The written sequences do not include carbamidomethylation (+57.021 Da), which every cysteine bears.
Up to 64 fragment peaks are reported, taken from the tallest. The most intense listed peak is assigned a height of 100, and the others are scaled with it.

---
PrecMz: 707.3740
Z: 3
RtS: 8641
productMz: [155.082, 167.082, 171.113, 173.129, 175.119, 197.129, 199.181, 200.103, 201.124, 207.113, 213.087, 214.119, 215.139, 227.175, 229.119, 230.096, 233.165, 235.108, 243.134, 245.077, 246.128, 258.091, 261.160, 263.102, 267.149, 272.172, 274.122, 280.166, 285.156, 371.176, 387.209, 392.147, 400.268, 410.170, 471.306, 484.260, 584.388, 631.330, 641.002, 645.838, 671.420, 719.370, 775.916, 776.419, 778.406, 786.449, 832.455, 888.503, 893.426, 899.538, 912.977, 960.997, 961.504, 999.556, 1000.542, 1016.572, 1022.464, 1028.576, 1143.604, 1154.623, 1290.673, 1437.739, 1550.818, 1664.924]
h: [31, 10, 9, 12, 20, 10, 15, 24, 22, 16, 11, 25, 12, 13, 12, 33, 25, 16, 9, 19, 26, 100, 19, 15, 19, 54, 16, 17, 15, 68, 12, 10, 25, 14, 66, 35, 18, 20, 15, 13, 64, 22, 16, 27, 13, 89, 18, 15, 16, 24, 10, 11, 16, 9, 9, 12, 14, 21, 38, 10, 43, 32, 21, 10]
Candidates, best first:
1. GAAPCILFFDEIDSIAKPR | 0.99
PTMs: only the fixed ones
Share of listed intensity explained: 81%
Backbone bonds with an ion: 15 of 18
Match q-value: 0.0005
Residues the ladder does not order: G1-A3, P4-C5
Fragment assignments: [(173.129, "int. SI-CO"), (175.119, "y1"), (199.181, "int. IL-CO"), (200.103, "b3"), (201.124, "int. SI"), (215.139, "int. EI-CO"), (227.175, "int. IL"), (229.119, "int. ID"), (230.096, "int. PC-CO"), (233.165, "int. LF-CO"), (235.108, "int. FD-CO"), (243.134, "int. EI"), (245.077, "int. DE"), (246.128, "int. CI-CO"), (258.091, "int. PC"), (261.160, "int. LF"), (263.102, "int. FD"), (272.172, "y2"), (274.122, "int. CI"), (371.176, "int. PCI"), (387.209, "int. CIL"), (392.147, "int. FDE"), (400.268, "y3"), (410.170, "int. FFD"), (471.306, "y4"), (484.260, "int. PCIL"), (584.388, "y5"), (631.330, "int. PCILF"), (641.002, "y16+++"), (645.838, "y11++"), (671.420, "y6"), (719.370, "y12++"), (775.916, "y13++"), (776.419, "y13++ isotope"), (786.449, "y7"), (832.455, "y14++"), (899.538, "y8"), (960.997, "y16++"), (961.504, "y16++ isotope"), (1028.576, "y9"), (1143.604, "y10"), (1290.673, "y11"), (1437.739, "y12"), (1550.818, "y13")]

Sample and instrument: Digested with trypsin. Which instrument? Q Exactive.